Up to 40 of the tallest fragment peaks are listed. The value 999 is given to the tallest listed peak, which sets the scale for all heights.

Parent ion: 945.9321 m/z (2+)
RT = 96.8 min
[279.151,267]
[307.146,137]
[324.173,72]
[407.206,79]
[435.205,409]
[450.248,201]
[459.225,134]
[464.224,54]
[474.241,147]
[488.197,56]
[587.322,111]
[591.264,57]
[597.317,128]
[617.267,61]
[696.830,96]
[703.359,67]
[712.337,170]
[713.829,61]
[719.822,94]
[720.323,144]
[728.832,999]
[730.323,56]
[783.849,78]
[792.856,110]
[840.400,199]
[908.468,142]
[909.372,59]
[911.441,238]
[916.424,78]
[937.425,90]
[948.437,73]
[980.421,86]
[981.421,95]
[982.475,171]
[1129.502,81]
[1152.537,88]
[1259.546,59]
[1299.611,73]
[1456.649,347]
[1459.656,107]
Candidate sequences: {"[Formyl]-FFQPTEMAAQDFFQR": "unlikely"}
Assigned peaks: 450.248 (y3), 597.317 (y4), 712.337 (y5), 840.400 (y6), 909.372 (b7), 911.441 (y7), 937.425 (p-NH3^2), 980.421 (b8), 981.421 (b8 isotope), 982.475 (y8)

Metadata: Sample: Homo sapiens. Sample details: material: cerebral cortex; clinical group: chronic traumatic encephalopathy; extract: sarkosyl-insoluble fraction. Digested with trypsin. The instrument used was timsTOF Pro.